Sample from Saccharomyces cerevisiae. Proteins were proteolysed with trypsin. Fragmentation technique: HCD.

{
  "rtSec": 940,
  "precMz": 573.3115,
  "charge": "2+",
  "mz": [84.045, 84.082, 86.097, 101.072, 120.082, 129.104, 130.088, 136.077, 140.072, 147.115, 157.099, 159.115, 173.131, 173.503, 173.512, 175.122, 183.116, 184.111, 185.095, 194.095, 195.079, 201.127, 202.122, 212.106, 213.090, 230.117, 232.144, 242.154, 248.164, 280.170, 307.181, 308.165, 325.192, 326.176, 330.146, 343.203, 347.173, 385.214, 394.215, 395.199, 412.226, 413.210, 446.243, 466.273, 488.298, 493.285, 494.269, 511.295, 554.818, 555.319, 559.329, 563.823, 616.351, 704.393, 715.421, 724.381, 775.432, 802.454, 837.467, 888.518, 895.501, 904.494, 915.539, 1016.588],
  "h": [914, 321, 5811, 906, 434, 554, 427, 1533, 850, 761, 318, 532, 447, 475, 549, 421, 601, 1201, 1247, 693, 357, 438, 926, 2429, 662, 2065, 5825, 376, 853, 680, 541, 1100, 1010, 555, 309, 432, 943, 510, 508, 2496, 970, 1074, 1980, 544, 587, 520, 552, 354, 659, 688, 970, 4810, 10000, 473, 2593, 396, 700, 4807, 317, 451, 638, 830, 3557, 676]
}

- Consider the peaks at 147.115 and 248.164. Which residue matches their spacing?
  The gap equals 101.049 and corresponds to threonine (T), which has a residue mass of 101.048.

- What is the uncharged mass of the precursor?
  1144.608 Da. Working: subtract the proton mass 1.00728 from the m/z, then multiply by 2.

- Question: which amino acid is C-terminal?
  Lysine (K).

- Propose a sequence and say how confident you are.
  QELADDLITK (prob. 0.99)

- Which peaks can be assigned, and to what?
  84.045 = E-H2O immonium | 84.082 = K-NH3 immonium | 86.097 = L/I immonium | 101.072 = a1 | 129.104 = y1-H2O | 130.088 = y1-NH3 | 147.115 = y1 | 230.117 = a2 | 248.164 = y2 | 343.203 = a3 | 704.393 = y6 | 775.432 = y7 | 888.518 = y8

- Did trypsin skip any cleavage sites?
  No missed sites.

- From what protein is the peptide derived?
  26S proteasome regulatory subunit RPN2 (RPN2, P32565), residues 529 to 538.